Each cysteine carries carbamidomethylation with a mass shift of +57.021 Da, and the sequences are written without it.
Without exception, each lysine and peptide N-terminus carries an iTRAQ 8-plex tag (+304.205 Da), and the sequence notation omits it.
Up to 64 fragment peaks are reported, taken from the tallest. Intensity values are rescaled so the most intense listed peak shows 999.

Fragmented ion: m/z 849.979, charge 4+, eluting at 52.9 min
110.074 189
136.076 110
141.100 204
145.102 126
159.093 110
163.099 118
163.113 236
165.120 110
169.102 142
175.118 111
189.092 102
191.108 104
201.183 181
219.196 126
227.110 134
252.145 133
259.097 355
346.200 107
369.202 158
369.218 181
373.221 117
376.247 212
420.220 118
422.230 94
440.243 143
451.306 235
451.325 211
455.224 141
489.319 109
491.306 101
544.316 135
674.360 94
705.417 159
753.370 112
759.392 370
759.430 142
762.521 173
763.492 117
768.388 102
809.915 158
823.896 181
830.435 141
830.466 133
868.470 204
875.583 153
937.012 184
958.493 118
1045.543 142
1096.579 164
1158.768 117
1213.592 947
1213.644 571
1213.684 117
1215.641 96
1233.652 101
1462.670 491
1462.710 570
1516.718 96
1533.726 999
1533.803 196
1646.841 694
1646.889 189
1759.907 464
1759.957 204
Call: AISEYVEHNDAILLVVIPASQAPEISASR
How sure: near certain
Next best: none
Molecular formula: C144[13C]7H246N39[15N]O48 | Monoisotopic mass: 3395.8243 Da | Backbone bonds with an ion: 17 of 28 | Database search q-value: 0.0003 | Measured neutral mass: 3395.887 Da | Residues the ladder does not order: I2-E4, N9-D10, V15-A19, P23-I25, S26-S28
Annotation: immonium H at 110.074; immonium Y at 136.076; y1 at 175.118; b1 at 376.247; y4 at 420.220; internal PASQA at 455.224; b4 at 705.417; y7 at 759.392; y8 at 830.435; b5 at 868.470; b14++ at 937.012; y9 at 958.493; y10 at 1045.543; b7 at 1096.579; y23++ at 1215.641; b8 at 1233.652; b10 at 1462.710; b11-NH3 at 1516.718; b11 at 1533.726; b12 at 1646.841; b13 at 1759.907

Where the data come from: This sample is of Arachis hypogaea origin. Sample details: run type: fraction series; material: shell; extract: high-pH reversed-phase peptide fraction; itraq channels: mixed treatment conditions. The peptides result from digestion with trypsin. The mass spectrometer was TripleTOF 5600.